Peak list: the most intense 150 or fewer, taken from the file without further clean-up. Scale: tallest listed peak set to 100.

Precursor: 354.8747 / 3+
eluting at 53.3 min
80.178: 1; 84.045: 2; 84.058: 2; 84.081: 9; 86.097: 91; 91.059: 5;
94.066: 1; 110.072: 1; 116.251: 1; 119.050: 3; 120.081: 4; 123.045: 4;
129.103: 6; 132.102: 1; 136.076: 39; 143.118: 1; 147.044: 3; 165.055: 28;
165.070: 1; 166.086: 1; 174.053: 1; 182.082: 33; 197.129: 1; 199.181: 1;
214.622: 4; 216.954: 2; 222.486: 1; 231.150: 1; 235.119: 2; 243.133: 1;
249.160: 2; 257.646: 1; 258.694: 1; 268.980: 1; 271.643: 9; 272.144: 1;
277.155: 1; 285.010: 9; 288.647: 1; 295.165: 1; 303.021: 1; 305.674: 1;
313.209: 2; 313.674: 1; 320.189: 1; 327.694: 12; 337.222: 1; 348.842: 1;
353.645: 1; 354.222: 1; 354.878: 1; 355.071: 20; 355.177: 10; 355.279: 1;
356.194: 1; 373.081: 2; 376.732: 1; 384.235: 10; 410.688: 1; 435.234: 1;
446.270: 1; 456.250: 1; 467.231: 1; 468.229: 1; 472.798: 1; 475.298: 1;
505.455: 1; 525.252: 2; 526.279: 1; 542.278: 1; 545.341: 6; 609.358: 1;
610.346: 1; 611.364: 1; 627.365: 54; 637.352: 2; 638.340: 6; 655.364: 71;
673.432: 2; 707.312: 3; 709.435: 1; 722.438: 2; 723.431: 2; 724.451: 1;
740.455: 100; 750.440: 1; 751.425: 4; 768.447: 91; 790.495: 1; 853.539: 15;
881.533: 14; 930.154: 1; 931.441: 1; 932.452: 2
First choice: RRDGGIIIY (99%)
Modifications: none
Elemental formula: C47H79N15O13
Theoretical neutral mass: 1061.5982 Da
Mass error: +3.8 ppm
Explained intensity: 75%
Cleavages seen: 7 of 8
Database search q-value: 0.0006
Source protein: Sodium/potassium/calcium exchanger 5 (SLC24A5, Q71RS6)
Taxon: Homo sapiens
Order not shown by the fragments: none
Peak assignments: 86.10 [imm. L/I], 136.08 [imm. Y], 182.08 [y1], 214.62 [b3++], 243.13 [b4++], 271.64 [b5++], 272.14 [b5++ M+1], 277.16 [y2-H2O], 295.17 [y2], 313.21 [b2], 525.25 [b5-NH3], 542.28 [b5], 627.37 [a6], 637.35 [b6-H2O], 638.34 [b6-NH3], 655.36 [b6], 740.46 [a7], 750.44 [b7-H2O], 751.43 [b7-NH3], 768.45 [b7], 853.54 [a8], 881.53 [b8]

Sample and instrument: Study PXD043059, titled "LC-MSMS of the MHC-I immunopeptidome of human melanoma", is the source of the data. Organism(s): Homo sapiens. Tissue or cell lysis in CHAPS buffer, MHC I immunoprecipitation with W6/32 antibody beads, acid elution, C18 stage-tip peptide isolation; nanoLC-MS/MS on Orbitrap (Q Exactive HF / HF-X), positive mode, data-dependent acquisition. Sample conditions: extract: MHC class I immunoprecipitated peptides. No enzymatic digestion preceded the measurement of these peptides.